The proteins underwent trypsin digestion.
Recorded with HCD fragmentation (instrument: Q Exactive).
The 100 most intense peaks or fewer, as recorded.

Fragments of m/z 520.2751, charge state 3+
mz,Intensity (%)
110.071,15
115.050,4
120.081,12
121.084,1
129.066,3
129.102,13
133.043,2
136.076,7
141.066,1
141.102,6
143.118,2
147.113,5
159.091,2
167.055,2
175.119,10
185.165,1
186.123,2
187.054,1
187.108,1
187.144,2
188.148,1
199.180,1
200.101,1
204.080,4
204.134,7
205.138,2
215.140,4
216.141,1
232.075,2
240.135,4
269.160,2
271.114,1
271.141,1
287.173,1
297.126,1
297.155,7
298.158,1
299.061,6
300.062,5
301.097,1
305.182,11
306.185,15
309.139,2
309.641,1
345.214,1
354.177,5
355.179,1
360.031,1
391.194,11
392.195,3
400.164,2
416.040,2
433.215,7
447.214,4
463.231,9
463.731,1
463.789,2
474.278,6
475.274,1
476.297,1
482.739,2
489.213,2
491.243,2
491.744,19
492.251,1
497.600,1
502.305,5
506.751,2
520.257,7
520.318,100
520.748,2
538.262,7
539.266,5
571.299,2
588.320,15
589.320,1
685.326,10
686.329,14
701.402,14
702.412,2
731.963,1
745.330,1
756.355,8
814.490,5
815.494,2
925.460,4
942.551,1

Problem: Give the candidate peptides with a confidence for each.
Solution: C[+57.0215]ASVAQQLLNGK[+114.0429]R 99%

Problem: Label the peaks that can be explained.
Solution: 175.119: y1, 474.278: y3, 588.320: y4, 701.402: y5, 814.490: y6, 942.551: y7, 232.075: b2, 489.213: b5, 745.330: b7, 571.299: y4-NH3, 301.097: b3-H2O, 400.164: b4-H2O, 133.043: a1, 204.080: a2, 589.320: y4 M+1, 702.412: y5 M+1, 815.494: y6 M+1